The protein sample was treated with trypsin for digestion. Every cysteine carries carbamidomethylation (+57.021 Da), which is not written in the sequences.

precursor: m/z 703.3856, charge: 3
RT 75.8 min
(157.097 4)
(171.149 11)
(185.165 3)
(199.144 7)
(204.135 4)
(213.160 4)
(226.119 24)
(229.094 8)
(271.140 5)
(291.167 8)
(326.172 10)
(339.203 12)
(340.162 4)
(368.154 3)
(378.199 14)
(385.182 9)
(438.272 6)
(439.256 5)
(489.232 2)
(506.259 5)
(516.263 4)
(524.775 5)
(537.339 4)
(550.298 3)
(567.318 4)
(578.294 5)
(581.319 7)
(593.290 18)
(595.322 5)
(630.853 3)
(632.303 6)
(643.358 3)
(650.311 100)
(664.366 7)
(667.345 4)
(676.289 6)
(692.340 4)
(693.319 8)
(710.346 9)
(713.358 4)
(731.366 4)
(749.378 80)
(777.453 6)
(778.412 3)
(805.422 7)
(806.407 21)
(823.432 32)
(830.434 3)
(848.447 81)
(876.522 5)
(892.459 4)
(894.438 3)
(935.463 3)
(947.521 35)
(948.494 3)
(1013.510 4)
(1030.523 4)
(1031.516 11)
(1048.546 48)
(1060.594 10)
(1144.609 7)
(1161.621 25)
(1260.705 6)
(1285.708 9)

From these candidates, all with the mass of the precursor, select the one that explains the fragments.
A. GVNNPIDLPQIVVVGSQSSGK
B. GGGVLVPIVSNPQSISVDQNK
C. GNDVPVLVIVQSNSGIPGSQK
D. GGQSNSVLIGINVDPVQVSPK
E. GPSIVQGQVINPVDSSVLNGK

A - GVNNPIDLPQIVVVGSQSSGK.

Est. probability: 0.99
Fragment annotation:
204.135  y2 +GK
291.167  y3 +S
378.199  y4 +S
506.259  y5 +Q
593.290  y6 +S
650.311  y7 +G
749.378  y8 +V
848.447  y9 +V
947.521  y10 +V
1060.594  y11 +I
1285.708  y13 +PQ
643.358  y13 2+
157.097  b2 +GV
271.140  b3 +N
385.182  b4 +N
595.322  b6 +PI
710.346  b7 +D
823.432  b8 +L
1048.546  b10 +PQ
1161.621  b11 +I
1260.705  b12 +V
489.232  y5-NH3
632.303  y7-H2O
731.366  y8-H2O
830.434  y9-H2O
368.154  b4-NH3
578.294  b6-NH3
692.340  b7-H2O
693.319  b7-NH3
805.422  b8-H2O
806.407  b8-NH3
1030.523  b10-H2O
1031.516  b10-NH3
1144.609  b11-NH3
171.149  int. VV-CO
185.165  int. IV-CO
199.144  int. VV
213.160  int. IV
226.119  int. PQ
229.094  int. NN
326.172  int. PID
339.203  int. LPQ
438.272  int. PQIV
439.256  int. PIDL
537.339  int. PQIVV
664.366  int. PIDLPQ